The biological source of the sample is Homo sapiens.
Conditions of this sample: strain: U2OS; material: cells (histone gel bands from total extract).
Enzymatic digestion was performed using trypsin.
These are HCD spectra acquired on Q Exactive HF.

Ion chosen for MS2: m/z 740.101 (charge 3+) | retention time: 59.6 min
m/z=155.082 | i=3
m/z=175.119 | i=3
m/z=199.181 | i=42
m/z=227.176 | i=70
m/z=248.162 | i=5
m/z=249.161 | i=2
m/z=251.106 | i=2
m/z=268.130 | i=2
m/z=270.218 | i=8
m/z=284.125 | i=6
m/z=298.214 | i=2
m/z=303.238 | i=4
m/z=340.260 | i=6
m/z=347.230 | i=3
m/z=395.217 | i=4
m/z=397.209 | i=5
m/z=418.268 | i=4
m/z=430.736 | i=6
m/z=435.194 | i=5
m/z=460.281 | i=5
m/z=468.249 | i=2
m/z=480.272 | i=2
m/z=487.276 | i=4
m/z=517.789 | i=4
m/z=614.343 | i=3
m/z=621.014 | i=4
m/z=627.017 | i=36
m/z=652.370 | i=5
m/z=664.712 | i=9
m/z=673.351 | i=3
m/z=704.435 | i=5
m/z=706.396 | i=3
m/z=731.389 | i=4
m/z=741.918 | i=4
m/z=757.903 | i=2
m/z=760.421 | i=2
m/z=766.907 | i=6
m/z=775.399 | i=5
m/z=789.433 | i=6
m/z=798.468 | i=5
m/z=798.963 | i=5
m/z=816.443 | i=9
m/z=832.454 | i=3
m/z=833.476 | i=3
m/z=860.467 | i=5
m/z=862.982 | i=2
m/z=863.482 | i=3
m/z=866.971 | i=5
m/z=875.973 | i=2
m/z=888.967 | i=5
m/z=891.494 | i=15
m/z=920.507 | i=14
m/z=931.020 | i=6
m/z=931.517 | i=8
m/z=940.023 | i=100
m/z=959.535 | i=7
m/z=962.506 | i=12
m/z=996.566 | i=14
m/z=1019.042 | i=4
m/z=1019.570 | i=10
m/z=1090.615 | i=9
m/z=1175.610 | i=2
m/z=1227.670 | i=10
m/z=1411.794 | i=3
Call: LLLPGELAK[Propionyl]HAVSEGTKAVTK [90%]
Mods: propionylation on K9 | Formula: C100H172N26O30 | Backbone bonds with an ion: 16 of 20 | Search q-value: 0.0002
Fragment annotation:
155.082	internal PG
199.181	a2
227.176	b2
248.162	y2
284.125	internal PGE
340.260	b3
347.230	y3
397.209	internal LPGE
418.268	y4
468.249	internal PGELA
614.343	y12^2
627.017	y18^3
652.370	internal PGELAK[Propionyl]
664.712	y19^3
704.435	y7
706.396	y13^2
741.918	y14^2
798.468	y15^2
798.963	y15^2 isotope
816.443	y8-NH3
833.476	y8
862.982	y16^2
863.482	y16^2 isotope
891.494	y17^2
920.507	y9
931.020	y18-H2O^2
931.517	y18-H2O^2 isotope
940.023	y18^2
996.566	y19^2
1019.570	y10
1090.615	y11
1227.670	y12
1411.794	y13